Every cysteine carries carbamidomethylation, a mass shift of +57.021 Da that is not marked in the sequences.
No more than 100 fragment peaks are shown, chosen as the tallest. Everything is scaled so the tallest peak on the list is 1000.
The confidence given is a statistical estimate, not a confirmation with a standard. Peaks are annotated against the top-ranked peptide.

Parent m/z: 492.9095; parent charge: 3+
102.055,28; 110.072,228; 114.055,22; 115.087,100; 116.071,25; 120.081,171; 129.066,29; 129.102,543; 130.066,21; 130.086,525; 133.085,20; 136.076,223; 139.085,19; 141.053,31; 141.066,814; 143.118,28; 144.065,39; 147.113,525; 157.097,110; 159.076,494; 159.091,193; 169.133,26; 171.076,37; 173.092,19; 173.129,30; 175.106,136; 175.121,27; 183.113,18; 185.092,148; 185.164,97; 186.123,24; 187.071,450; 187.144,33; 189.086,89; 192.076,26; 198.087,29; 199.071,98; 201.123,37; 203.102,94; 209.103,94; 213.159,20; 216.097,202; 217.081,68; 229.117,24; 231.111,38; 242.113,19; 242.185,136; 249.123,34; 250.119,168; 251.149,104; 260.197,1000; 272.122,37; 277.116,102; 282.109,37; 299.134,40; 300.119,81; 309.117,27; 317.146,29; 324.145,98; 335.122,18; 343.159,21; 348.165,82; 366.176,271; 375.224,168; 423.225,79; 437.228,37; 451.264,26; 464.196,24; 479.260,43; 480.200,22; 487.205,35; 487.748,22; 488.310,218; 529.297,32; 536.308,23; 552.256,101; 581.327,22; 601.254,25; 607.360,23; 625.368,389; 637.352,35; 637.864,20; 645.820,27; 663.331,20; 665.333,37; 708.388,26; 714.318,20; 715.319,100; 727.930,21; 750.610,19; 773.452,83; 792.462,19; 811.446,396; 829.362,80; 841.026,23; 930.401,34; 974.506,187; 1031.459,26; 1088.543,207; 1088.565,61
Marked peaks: 147.113: y1, 260.197: y2, 375.224: y3, 488.310: y4, 625.368: y5, 811.446: y6, 974.506: y7, 1088.543: y8, 645.820: y10^2, 187.071: b2, 129.102: y1-18, 130.086: y1-17, 242.185: y2-18, 607.360: y5-18, 159.076: a2, 175.106: int TT-28, 185.092: int TT-18, 189.086: int DT-28, 198.087: int TN-18, 199.071: int DT-18, 201.123: int LD-28, 203.102: int TT, 216.097: int TN, 217.081: int DT, 229.117: int LD, 251.149: int HL, 299.134: int TTN-18, 317.146: int TTN, 324.145: int WH, 366.176: int HLD, 437.228: int WHL, 464.196: int NYW, 479.260: int HLDL, 487.205: int YWH, 552.256: int WHLD, 601.254: int NYWH, 110.072: immonium H, 136.076: immonium Y, 159.091: immonium W
First choice: ADTTNYWHLDLK
ID confidence: 0.99
Other possibilities: none
Mods: none; Share of listed intensity explained: 69%; Bonds covered: 9 of 11; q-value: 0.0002; Neutral mass: 1475.707 Da

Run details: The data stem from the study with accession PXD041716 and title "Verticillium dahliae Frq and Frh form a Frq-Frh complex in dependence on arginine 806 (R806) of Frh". Sample species: Verticillium dahliae JR2. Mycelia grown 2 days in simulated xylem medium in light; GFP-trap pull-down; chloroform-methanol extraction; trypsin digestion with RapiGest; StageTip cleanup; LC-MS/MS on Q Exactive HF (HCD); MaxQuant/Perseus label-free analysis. Sample conditions: strain: JR2; material: mycelium; medium: simulated xylem medium; time: 2 days; extract: GFP pull-down eluate. The sample was digested using trypsin. Instrument | Q Exactive HF. Processing: isotope clusters collapsed and converted to charge 1; other peaks left as measured.